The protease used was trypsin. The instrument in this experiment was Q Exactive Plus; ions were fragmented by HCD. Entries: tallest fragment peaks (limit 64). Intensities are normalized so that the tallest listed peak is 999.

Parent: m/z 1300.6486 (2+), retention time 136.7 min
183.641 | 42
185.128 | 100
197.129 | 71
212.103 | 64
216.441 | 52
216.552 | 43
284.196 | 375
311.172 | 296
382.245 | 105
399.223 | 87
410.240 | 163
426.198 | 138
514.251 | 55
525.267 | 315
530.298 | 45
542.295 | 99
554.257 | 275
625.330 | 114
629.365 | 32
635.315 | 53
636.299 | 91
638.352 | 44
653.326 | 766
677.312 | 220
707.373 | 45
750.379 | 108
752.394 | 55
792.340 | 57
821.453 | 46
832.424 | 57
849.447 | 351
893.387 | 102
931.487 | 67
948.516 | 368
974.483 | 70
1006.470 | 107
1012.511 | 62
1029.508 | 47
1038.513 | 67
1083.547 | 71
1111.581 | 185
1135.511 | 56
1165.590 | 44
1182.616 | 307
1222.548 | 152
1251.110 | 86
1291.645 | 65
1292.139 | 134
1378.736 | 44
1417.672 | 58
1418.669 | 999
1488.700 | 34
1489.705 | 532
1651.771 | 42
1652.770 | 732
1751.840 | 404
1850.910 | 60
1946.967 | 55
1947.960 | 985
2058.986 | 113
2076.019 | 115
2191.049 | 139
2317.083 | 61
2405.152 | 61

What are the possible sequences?
  VPNVDQPVVYAPVSELTDYDDVR[Label:13C(6)15N(4)]: 0.99

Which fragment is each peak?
{"185.128": "y1 +R[Label:13C(6)15N(4)]", "284.196": "y2 +V", "399.223": "y3 +D", "514.251": "y4 +D", "677.312": "y5 +Y", "792.340": "y6 +D", "893.387": "y7 +T", "1006.470": "y8 +L", "1135.511": "y9 +E", "1222.548": "y10 +S", "1418.669": "y12 +PV", "1489.705": "y13 +A", "1652.770": "y14 +Y", "1751.840": "y15 +V", "1850.910": "y16 +V", "1947.960": "y17 +P", "974.483": "y17++", "2076.019": "y18 +Q", "1038.513": "y18++", "2191.049": "y19 +D", "1251.110": "y22++ +PNV", "197.129": "b2 +VP", "311.172": "b3 +N", "410.240": "b4 +V", "525.267": "b5 +D", "653.326": "b6 +Q", "750.379": "b7 +P", "849.447": "b8 +V", "948.516": "b9 +V", "1111.581": "b10 +Y", "1182.616": "b11 +A", "1378.736": "b13 +PV", "2317.083": "b21", "2058.986": "y18-NH3", "1029.508": "y18-H2O++", "635.315": "b6-H2O", "636.299": "b6-NH3", "832.424": "b8-NH3", "931.487": "b9-NH3", "1165.590": "b11-NH3", "382.245": "a4", "625.330": "a6", "821.453": "a8", "1291.645": "precursor-H2O++", "1292.139": "precursor-NH3++", "212.103": "PN internal", "426.198": "PNVD internal", "530.298": "PVVYA internal", "554.257": "PNVDQ internal"}